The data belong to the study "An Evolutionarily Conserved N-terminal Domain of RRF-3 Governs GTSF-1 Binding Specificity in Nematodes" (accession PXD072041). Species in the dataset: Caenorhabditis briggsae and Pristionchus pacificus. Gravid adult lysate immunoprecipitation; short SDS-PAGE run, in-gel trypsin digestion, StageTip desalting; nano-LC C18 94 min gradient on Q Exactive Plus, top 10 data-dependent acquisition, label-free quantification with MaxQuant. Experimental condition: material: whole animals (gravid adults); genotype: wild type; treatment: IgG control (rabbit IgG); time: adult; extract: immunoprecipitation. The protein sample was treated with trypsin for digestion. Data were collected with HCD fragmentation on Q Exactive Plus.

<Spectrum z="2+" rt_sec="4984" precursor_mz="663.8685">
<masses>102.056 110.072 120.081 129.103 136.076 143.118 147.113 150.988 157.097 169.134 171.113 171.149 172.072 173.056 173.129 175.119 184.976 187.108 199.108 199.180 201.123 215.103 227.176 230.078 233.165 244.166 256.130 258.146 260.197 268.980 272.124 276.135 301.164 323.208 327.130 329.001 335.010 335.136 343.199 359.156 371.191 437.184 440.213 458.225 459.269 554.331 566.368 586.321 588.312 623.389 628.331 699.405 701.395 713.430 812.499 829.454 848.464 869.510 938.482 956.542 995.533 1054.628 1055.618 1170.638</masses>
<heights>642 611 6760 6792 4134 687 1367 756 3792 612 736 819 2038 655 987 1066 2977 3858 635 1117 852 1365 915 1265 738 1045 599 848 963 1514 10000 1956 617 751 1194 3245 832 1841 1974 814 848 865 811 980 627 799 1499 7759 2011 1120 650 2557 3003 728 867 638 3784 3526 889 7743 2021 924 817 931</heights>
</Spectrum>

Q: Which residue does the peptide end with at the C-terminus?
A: Lysine, K.

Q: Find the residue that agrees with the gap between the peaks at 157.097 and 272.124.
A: The step is 115.027; aspartate (D) has residue mass 115.027 and matches it.

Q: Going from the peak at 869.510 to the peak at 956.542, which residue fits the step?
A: With a residue mass of 87.032, serine (S) matches the gap of 87.032.

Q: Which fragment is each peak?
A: y1 +K = 147.113; y2 +L = 260.197; y5 +PND = 586.321; y6 +L = 699.405; y8 +GL = 869.510; y9 +S = 956.542; y10 +V = 1055.618; y11 +D = 1170.638; b2 +GV = 157.097; b3 +D = 272.124; b4 +V = 371.191; b5 +S = 458.225; b7 +GL = 628.331; b5-H2O = 440.213; a2 = 129.103; a4 = 343.199; int. GL-CO = 143.118; int. GL = 171.113; int. VS = 187.108; int. LL-CO = 199.180; int. VD = 215.103; int. LL = 227.176; int. ND = 230.078; int. SGL = 258.146; int. PND = 327.130; int. DVSG = 359.156

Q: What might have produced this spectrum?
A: GVDVSGLLPNDLK
Probability: 99%

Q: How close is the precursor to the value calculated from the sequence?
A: Calc. m/z 663.8668, error +2.5 ppm.